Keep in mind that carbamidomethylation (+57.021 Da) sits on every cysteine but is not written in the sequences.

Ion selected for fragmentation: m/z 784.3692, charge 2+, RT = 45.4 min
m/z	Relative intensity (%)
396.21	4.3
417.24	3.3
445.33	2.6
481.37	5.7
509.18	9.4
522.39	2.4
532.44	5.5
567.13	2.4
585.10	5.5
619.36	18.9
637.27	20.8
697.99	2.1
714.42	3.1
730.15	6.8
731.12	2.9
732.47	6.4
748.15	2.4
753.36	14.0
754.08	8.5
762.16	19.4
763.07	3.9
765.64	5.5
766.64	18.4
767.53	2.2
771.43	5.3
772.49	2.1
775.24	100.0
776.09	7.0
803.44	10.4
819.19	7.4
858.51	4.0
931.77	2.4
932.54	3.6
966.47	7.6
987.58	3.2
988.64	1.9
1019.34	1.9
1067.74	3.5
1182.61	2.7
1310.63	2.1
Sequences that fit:
* QEQDTYALSSYTR(+6.02) - secure, 99%
Modified residues: a heavy SILAC label on R13
Calculated monoisotopic mass: 1566.7257 Da
Mass error: -1.2 ppm
Share of listed intensity explained: 51%
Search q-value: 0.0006
Species: Mus musculus
Measured neutral mass: 1566.724 Da
Stretches of unproven order: Q1-E2, Y11-R13
Fragment annotation:
* 445.33 = y3
* 532.44 = y4
* 585.10 = b5-NH3
* 619.36 = y5
* 714.42 = y6-H2O
* 732.47 = y6
* 775.24 = precursor-H2O^2+
* 803.44 = y7
* 932.54 = b8-NH3
* 966.47 = y8
* 1019.34 = b9-NH3
* 1067.74 = y9
* 1182.61 = y10
* 1310.63 = y11

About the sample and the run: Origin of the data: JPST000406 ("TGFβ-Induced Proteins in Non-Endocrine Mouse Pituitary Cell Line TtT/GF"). Sampled organism(s): Mus musculus. The sample: strain: TtT/GF; material: cultured cells; silac mix: vehicle (light) and SB431542 TGFβ receptor I inhibitor (heavy); fraction: fraction 2. The proteins were cleaved with trypsin. Acquisition instrument: LTQ Orbitrap. Fragment masses are of low resolution, good to about 0.5 m/z.